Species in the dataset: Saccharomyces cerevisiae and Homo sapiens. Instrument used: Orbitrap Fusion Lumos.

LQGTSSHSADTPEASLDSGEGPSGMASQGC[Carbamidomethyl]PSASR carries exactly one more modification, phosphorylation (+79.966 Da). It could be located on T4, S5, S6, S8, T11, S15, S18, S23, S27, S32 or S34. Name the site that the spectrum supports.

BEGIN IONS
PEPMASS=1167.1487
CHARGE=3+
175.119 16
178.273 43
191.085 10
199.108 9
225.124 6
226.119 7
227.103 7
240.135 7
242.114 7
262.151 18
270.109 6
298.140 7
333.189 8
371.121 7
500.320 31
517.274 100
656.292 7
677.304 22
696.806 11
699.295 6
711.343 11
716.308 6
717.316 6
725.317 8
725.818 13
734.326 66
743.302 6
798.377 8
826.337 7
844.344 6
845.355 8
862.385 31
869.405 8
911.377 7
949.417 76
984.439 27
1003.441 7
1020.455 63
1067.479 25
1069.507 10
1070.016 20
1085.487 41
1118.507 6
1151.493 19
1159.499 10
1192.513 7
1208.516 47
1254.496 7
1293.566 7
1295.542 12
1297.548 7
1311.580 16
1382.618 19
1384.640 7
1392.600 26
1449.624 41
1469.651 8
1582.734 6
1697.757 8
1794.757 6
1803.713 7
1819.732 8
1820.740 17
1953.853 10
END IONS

So it is S18: LQGTSSHSADTPEASLDS[Phospho]GEGPSGMASQGC[Carbamidomethyl]PSASR. With the modification on S18 there is a fit to b15 at 1469.651, b16 at 1582.734 and b17 at 1697.757; with it on S15 there is not. The site that agrees with y13 at 1295.542, y14 at 1392.600 and y15 at 1449.624 is S18 and not S23. The ion evidence from b11 at 1085.487, b13 at 1311.580 and b14 at 1382.618 matches a modified S18 and not a modification on T11.

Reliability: 98%
Fragment matches: y1 175.119 | int. TP 199.108 | b2-NH3 225.124 | int. PE 227.103 | int. GPS 242.114 | y2 262.151 | int. PEA 298.140 | y3 333.189 | y5 517.274 | b13++ 656.292 | y6 677.304 | y14++ 696.806 | b7 711.343 | y7-H2O 716.308 | y15++ 725.317 | y15++ isotope 725.818 | y7 734.326 | b8 798.377 | y8-NH3 845.355 | y8 862.385 | b9 869.405 | y9 949.417 | b10 984.439 | y10 1020.455 | b11-H2O 1067.479 | b11 1085.487 | y11 1151.493 | y12 1208.516 | b13-H2O 1293.566 | y13 1295.542 | b13 1311.580 | b14 1382.618 | y14 1392.600 | y15 1449.624 | b15 1469.651 | b16 1582.734 | b17 1697.757 | y19-H3PO4 1819.732 | y19-H3PO4 isotope 1820.740